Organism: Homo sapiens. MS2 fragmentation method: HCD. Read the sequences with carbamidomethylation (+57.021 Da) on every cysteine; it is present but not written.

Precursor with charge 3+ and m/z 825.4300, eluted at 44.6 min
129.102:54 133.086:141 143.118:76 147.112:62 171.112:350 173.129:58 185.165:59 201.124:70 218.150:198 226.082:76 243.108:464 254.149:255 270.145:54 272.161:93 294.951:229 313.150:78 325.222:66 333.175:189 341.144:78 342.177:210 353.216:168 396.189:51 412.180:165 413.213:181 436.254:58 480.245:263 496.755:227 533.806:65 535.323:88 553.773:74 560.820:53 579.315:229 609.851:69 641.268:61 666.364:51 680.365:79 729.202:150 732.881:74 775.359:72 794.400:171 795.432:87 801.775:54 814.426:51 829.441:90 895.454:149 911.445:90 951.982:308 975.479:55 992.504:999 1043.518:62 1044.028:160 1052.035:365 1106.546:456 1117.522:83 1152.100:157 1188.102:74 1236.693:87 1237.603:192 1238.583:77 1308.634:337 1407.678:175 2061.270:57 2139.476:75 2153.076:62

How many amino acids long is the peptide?
A total of 23 residues.

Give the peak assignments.
147.11 y1 +K, 218.15 y2 +A, 333.18 y3 +D, 480.25 y4 +F, 579.32 y5 +V, 680.37 y6 +T, 794.40 y7 +N, 895.45 y8 +T, 992.50 y9 +P, 496.76 y9^2, 1106.55 y10 +N, 553.77 y10^2, 1237.60 y11 +M, 1308.63 y12 +A, 1407.68 y13 +V, 129.10 y1-H2O, 201.12 y2-NH3, 975.48 y9-NH3, 951.98 y18-NH3^2, 732.88 b14-H2O^2, 143.12 internal IG-CO, 171.11 internal IG, 243.11 internal NQ, 313.15 internal NPT, 342.18 internal NQV, 413.21 internal NQVA

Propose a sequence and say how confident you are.
#1 RLIGDAAKNQVAMNPTNTVFDAK - 0.99